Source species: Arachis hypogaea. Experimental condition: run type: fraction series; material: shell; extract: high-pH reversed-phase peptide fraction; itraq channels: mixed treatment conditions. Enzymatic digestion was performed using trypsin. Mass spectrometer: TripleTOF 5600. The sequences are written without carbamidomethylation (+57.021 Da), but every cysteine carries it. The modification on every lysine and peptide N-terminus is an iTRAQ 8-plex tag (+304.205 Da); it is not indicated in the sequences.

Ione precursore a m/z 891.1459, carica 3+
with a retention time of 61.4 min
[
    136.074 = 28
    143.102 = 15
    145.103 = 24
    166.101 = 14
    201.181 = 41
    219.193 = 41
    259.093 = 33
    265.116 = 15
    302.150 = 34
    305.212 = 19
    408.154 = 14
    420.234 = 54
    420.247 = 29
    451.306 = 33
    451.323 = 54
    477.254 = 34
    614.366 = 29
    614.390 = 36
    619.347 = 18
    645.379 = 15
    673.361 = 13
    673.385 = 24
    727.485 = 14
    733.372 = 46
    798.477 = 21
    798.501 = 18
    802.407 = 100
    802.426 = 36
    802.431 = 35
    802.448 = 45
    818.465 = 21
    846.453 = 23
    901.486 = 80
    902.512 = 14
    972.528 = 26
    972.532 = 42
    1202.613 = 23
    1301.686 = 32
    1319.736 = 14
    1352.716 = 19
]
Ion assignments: 451.323 -> y1; 614.390 -> y2; 798.501 -> y4; 1352.716 -> y8; 420.234 -> b1; 477.254 -> b2; 673.385 -> b4; 802.426 -> b5; 901.486 -> b6; 972.532 -> b7; 1319.736 -> b10; 1202.613 -> b9-18; 1301.686 -> b10-18; 136.074 -> imm Y; 305.212 -> intact tag
ID: N(+0.98)GPVEVAFTVYEDFALYK
Confidence: 98%
Competing matches: none found
Modified residues: deamidation on N1
Theoretical neutral mass: 2670.4042 Da
Backbone bonds with an ion: 10 of 17
Observed mass: 2670.416 Da
Order not fixed by the main ion series: P3-V4, F8-V10, Y11-F14, A15-L16